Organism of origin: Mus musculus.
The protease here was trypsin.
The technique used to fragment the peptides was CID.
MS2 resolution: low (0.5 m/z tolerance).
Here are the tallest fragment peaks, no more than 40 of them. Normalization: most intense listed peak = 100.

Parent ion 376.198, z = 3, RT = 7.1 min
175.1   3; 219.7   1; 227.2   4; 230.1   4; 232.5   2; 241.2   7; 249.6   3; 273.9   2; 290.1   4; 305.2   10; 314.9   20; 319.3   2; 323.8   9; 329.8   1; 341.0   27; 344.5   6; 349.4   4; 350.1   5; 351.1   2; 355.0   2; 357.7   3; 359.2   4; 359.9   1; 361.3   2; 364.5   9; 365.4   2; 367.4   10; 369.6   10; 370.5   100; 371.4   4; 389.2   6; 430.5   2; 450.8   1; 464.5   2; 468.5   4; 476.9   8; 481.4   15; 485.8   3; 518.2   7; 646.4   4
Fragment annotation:
y1 175.1
b2++ 241.2
y2 290.1
b3++ 305.2
y5-H2O++ 314.9
y5++ 323.8
p-H2O+++ 370.5
y3 389.2
b6++ 476.9
b2 481.4
y5 646.4
Candidates:
1. [TMT6plex]-NHQEVDR (confidence 0.99)
Backbone bonds with an ion: 5 of 6 | Protein match: ADP-ribose glycohydrolase MACROD2 (Macrod2, Q3UYG8) | Protein positions: 212-218 | Organism: Mus musculus | Measured neutral mass: 1125.572 Da